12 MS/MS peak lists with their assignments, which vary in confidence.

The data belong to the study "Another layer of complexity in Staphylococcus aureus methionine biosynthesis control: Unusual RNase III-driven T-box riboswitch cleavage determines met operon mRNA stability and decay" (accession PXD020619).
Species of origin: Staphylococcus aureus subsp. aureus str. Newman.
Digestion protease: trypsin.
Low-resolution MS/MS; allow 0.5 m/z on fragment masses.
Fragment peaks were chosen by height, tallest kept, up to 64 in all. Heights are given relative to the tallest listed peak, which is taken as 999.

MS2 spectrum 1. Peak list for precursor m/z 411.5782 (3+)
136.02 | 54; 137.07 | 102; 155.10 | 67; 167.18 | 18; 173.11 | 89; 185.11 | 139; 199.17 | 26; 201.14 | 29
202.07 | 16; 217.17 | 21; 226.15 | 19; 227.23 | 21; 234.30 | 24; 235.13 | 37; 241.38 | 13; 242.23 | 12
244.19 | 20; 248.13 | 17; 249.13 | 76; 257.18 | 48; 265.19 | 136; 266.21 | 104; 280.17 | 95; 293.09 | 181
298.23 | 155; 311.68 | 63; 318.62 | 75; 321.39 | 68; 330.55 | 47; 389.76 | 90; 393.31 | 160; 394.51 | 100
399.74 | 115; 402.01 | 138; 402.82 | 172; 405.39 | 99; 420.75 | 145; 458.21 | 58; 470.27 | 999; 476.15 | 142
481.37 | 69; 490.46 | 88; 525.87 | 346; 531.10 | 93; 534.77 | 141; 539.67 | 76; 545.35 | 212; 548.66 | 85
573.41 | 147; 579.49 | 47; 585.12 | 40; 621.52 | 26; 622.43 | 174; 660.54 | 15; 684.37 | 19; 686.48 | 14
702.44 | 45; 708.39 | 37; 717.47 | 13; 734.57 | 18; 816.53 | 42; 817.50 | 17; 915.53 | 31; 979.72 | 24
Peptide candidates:
- R(+10.01)LK(+8.01)DEGVYVK(+8.01)	99%
Ions assigned:
573.41  y5
399.74  b7-H2O(2+)
137.07  y1-H2O
280.17  b2
490.46  b8(2+)
318.62  y8(3+)
481.37  b8-H2O(2+)
155.10  y1
136.02  imm(Y)
702.44  y6
816.53  b7
717.47  b6

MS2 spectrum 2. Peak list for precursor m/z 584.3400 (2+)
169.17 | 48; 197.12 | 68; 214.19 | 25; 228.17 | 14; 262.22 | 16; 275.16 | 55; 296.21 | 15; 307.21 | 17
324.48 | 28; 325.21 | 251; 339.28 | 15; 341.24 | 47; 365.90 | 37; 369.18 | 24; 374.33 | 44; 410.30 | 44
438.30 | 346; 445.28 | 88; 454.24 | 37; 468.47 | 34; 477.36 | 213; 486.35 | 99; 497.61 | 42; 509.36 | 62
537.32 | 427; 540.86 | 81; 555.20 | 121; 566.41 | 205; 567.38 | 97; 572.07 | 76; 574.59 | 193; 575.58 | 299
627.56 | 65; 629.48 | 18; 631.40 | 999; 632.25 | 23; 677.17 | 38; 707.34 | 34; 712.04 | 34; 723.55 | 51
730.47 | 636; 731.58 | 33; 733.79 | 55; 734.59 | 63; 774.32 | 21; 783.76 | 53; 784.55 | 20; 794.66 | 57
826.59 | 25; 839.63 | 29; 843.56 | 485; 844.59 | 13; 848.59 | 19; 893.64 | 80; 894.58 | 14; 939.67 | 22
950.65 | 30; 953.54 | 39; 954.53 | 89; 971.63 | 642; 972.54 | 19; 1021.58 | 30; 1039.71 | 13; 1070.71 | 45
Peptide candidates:
- PVQLVGEAVGAK	99%
Ions assigned:
631.40  y7
971.63  y10
730.47  y8
843.56  y9
537.32  b5
438.30  b4
575.58  parent-H2O(2+)
325.21  b3
477.36  y10-H2O(2+)
566.41  a6
486.35  y10(2+)
954.53  y10-NH3
445.28  y5
893.64  b9
197.12  b2
509.36  a5
275.16  y3
723.55  b7
169.17  a2
1070.71  y11
374.33  y4
410.30  a4
953.54  y10-H2O
365.90  y8(2+)
731.58  y8 iso1
1021.58  b11
950.65  b10
826.59  y9-NH3
632.25  y7 iso1
972.54  y10 iso1
307.21  b3-H2O
894.58  b9 iso1
844.59  y9 iso1

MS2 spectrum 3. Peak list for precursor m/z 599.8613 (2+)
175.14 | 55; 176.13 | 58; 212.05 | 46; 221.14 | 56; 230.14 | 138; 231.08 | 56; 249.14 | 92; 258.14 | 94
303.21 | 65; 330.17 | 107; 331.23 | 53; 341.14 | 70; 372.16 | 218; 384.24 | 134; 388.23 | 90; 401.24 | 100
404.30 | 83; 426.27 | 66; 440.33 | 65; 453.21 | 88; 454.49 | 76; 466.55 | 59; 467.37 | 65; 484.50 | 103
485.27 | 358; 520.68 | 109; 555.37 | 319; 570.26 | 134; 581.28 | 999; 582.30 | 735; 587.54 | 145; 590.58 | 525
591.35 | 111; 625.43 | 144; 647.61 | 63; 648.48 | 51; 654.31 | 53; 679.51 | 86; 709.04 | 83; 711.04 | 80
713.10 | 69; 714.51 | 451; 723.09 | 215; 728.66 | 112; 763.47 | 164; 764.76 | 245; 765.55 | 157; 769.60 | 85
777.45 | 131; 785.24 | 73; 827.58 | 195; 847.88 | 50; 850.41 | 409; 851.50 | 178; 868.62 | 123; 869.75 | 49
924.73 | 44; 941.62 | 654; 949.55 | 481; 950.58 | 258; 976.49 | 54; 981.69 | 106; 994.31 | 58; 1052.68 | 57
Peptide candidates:
- (+57.02)-SLNLLGNVLAK	65%
Ions assigned:
941.62  y9
590.58  parent-H2O(2+)
714.51  y7
485.27  b4
372.16  b3
827.58  y8
230.14  a2
868.62  b8
981.69  b9
258.14  b2
769.60  b7
467.37  b4-H2O
1052.68  b10
331.23  y3
869.75  b8 iso1

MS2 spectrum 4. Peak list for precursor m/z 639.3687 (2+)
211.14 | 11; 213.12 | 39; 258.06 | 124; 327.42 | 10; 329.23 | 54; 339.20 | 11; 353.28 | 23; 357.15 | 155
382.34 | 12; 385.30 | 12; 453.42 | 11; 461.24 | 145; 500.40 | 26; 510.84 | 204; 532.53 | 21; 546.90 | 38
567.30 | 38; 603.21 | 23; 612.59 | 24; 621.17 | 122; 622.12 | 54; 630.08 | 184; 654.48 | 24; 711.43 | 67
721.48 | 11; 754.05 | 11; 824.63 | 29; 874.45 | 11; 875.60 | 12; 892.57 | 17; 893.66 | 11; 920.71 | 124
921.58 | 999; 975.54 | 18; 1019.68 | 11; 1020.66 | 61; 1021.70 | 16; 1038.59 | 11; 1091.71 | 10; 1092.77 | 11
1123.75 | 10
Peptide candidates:
- TGVVPIGSNAGGIK(+8.01)	99%
Ions assigned:
921.58  y10
510.84  y11(2+)
630.08  parent-H2O(2+)
357.15  b4
461.24  y10(2+)
258.06  b3
1020.66  y11
329.23  a4
824.63  y9
654.48  y7
1021.70  y11 iso1

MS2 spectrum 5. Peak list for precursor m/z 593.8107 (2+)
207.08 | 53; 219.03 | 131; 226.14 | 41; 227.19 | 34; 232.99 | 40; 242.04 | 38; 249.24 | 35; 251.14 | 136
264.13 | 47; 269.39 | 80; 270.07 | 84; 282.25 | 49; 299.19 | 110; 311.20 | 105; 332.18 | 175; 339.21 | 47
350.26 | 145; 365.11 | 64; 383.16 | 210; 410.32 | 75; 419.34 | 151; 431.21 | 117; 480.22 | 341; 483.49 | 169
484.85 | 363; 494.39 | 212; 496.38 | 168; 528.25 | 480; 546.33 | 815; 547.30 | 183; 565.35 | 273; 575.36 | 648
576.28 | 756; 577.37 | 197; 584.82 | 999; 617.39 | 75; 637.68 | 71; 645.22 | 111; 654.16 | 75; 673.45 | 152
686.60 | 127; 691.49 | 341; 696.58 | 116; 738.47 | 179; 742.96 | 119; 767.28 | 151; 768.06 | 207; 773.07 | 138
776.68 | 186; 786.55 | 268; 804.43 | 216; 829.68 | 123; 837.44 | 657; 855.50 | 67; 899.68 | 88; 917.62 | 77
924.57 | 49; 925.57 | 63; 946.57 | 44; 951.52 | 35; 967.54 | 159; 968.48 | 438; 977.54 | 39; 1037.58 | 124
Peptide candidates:
- (+26.02)-ENILNQVMSL	85%
Ions assigned:
584.82  parent-H2O(2+)
837.44  b7
968.48  b8
691.49  y6
804.43  y7
383.16  b3
738.47  b6
332.18  y3-H2O
496.38  b4
673.45  y6-H2O
350.26  y3
219.03  y2
1037.58  b9-H2O
431.21  y4-H2O
270.07  b2
917.62  y8
365.11  b3-H2O
242.04  a2
951.52  b8-NH3

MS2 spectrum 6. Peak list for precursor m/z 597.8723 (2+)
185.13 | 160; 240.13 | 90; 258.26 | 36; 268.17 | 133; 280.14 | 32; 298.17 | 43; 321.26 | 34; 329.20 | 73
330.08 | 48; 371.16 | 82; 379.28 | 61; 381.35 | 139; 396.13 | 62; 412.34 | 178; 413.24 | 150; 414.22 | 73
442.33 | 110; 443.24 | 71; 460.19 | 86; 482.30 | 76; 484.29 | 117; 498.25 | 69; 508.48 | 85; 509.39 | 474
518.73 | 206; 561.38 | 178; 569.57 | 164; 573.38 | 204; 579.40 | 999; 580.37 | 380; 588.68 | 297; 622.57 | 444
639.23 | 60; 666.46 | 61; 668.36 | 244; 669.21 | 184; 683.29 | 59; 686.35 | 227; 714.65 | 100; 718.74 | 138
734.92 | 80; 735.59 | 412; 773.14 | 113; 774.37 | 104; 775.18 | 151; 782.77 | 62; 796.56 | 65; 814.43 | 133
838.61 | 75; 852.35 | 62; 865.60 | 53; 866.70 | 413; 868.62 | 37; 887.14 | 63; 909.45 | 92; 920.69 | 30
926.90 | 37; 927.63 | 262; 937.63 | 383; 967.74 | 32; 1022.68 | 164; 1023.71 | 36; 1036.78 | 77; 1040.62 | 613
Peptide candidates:
- ASVAMILQLLK(+8.01)	99%
Ions assigned:
1040.62  b10
509.39  y4
622.57  y5
866.70  y7
735.59  y6
937.63  y8
927.63  b9
668.36  b7-H2O
686.35  b7
573.38  b6
1022.68  b10-H2O
381.35  y3
268.17  y2
814.43  b8
442.33  b5-H2O
240.13  b3-H2O
460.19  b5
1036.78  y9
329.20  b4
796.56  b8-H2O
258.26  b3
920.69  y8-NH3

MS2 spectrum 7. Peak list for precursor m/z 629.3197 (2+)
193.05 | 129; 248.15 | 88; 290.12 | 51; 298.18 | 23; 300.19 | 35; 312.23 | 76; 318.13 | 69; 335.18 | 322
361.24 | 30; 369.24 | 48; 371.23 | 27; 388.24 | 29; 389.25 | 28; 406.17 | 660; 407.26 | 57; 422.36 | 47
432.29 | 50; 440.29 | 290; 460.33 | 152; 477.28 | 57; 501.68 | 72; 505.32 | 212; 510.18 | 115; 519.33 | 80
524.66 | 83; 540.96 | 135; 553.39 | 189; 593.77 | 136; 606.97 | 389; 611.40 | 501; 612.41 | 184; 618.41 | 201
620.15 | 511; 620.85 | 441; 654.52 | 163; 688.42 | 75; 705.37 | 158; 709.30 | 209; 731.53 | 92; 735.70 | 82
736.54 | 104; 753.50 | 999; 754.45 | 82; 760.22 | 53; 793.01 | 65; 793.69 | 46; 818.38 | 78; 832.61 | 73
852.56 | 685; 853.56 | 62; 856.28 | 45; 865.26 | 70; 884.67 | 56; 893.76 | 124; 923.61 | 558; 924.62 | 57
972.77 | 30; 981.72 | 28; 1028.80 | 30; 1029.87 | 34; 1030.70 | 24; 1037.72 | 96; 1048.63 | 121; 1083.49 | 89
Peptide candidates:
- (+57.02)-YNAVEAIQHR	85%
Ions assigned:
753.50  y6
852.56  y7
406.17  b3
923.61  y8
620.15  parent-H2O(2+)
335.18  b2
440.29  y3
505.32  b4
553.39  y4
705.37  b6
193.05  a1
1037.72  y9
1083.49  b9
754.45  y6 iso1
519.33  y9(2+)
818.38  b7
312.23  y2
688.42  b6-NH3
318.13  b2-NH3
853.56  y7 iso1
407.26  b3 iso1
477.28  a4
924.62  y8 iso1
422.36  y3-H2O
388.24  b3-H2O

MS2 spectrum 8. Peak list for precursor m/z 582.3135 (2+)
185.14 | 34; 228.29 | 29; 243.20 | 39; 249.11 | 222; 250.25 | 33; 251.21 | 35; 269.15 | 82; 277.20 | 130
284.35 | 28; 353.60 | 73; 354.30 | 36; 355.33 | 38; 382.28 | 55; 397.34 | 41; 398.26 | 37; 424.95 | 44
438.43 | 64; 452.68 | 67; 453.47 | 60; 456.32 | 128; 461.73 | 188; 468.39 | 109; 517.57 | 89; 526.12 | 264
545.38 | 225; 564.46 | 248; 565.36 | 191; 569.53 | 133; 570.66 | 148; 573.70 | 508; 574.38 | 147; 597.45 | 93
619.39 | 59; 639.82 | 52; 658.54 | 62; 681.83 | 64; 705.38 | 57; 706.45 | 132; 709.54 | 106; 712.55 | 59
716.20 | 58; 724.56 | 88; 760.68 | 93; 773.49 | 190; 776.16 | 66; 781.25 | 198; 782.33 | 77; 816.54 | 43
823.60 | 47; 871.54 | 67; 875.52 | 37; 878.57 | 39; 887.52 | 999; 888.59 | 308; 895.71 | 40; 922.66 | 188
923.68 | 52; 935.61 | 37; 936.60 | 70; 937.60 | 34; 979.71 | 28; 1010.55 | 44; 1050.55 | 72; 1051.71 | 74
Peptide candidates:
- LYNDLYINK(+8.01)	99%
Ions assigned:
887.52  y7
573.70  parent-H2O(2+)
888.59  y7 iso1
526.12  y8(2+)
545.38  y4
249.11  a2
773.49  y6
277.20  b2
269.15  y2
1050.55  y8
658.54  y5
619.39  b5
382.28  y3
878.57  b7-NH3
251.21  y2-H2O

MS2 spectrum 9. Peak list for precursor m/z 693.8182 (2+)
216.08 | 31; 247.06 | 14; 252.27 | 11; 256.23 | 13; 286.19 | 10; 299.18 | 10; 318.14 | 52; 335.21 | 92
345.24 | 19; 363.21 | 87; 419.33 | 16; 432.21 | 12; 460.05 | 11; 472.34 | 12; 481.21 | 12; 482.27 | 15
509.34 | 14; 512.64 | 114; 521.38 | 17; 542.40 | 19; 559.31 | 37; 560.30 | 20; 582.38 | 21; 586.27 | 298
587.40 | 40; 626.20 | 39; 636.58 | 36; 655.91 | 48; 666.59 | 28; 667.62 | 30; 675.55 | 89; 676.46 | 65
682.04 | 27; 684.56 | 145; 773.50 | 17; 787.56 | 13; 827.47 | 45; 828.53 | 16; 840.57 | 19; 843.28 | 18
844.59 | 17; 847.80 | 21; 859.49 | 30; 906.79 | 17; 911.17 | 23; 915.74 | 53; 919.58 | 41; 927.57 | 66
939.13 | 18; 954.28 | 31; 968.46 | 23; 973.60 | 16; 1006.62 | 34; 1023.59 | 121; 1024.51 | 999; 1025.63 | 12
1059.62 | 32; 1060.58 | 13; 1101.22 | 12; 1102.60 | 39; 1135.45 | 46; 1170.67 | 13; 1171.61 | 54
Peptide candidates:
- SGAFPSEEYTYK(+8.01)	99%
Ions assigned:
1024.51  y8
586.27  y9(2+)
684.56  parent-H2O(2+)
512.64  y8(2+)
335.21  a4
363.21  b4
927.57  y7
1171.61  y9
318.14  y2
1006.62  y8-H2O
216.08  b3
968.46  b9
582.38  y4
1025.63  y8 iso1

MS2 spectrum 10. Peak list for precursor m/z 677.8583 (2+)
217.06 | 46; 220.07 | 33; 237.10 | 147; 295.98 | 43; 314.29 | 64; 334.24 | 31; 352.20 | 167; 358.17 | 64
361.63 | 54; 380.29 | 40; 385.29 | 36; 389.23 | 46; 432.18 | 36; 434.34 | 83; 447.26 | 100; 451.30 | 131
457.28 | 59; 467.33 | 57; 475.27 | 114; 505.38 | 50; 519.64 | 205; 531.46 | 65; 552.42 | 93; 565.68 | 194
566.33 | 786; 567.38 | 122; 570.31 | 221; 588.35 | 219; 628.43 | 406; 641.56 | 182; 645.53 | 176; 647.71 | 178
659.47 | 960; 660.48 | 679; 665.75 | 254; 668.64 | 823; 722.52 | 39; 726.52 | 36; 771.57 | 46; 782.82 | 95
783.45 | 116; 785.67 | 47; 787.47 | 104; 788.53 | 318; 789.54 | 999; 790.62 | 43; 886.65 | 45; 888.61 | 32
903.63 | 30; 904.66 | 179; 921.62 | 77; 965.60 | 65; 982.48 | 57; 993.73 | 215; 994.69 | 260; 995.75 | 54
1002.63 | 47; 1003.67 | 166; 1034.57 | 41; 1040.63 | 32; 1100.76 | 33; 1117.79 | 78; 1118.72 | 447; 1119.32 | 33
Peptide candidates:
- VHDVDPEELR(+10.01)K(+8.01)	99%
Ions assigned:
789.54  y6
668.64  parent-H2O(2+)
566.33  b5
1118.72  y9
628.43  y10(2+)
904.66  y7
352.20  b3
1003.67  y8
237.10  b2
451.30  b4
567.38  b5 iso1
434.34  y3
771.57  y6-H2O
886.65  y7-H2O
790.62  y6 iso1
1034.57  b9
1100.76  y9-H2O
334.24  b3-H2O

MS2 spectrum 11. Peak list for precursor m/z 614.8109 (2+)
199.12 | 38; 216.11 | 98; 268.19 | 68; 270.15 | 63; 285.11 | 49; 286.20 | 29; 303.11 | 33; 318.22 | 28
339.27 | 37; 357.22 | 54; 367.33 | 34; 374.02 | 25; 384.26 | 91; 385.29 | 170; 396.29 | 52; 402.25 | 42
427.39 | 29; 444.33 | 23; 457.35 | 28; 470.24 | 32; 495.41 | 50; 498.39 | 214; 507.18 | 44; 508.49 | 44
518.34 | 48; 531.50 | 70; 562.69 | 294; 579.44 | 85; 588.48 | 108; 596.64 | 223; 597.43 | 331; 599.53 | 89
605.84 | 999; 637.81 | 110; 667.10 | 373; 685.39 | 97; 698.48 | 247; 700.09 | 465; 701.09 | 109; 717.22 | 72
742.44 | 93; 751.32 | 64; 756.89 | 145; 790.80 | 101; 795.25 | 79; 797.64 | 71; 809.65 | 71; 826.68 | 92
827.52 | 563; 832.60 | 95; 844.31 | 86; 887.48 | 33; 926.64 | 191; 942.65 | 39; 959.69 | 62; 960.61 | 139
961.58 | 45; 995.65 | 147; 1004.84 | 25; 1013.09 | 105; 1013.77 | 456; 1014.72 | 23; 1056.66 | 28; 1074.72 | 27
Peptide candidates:
- TNSVESLLDDK(+8.01)	99%
Ions assigned:
605.84  parent-H2O(2+)
827.52  y7
1013.77  y9
698.48  y6
498.39  y4
926.64  y8
385.29  y3 or b4-NH3
995.65  y9-H2O
216.11  b2
384.26  b4-H2O
270.15  y2
959.69  b9
402.25  b4
942.65  b9-NH3
199.12  b2-NH3
367.33  y3-H2O
303.11  b3
1056.66  b10-H2O
1074.72  b10
1014.72  y9 iso1

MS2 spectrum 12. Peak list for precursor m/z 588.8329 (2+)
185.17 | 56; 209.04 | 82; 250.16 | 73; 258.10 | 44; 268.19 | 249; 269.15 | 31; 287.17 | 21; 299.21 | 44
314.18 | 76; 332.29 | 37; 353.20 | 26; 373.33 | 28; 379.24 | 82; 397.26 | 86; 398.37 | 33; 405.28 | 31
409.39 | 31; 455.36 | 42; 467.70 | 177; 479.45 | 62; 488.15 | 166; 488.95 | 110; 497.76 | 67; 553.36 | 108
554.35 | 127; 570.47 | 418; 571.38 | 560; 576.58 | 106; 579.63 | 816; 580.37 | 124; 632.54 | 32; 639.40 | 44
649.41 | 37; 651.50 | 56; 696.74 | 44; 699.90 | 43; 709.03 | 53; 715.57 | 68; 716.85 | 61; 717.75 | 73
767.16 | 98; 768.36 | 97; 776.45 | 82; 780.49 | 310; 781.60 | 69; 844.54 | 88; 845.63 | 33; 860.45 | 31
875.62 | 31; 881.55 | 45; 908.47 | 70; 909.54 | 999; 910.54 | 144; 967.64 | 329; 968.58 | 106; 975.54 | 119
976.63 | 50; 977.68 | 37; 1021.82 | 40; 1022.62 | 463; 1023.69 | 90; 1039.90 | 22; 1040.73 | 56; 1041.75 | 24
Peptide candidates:
- LER(+10.01)ELEELK(+8.01)	99%
Ions assigned:
909.54  b7
579.63  parent-H2O(2+)
1022.62  b8
780.49  b6
268.19  y2
467.70  y7(2+)
910.54  b7 iso1
1023.69  b8 iso1
397.26  y3
379.24  y3-H2O
250.16  y2-H2O
781.60  b6 iso1
651.50  b5
639.40  y5
409.39  b3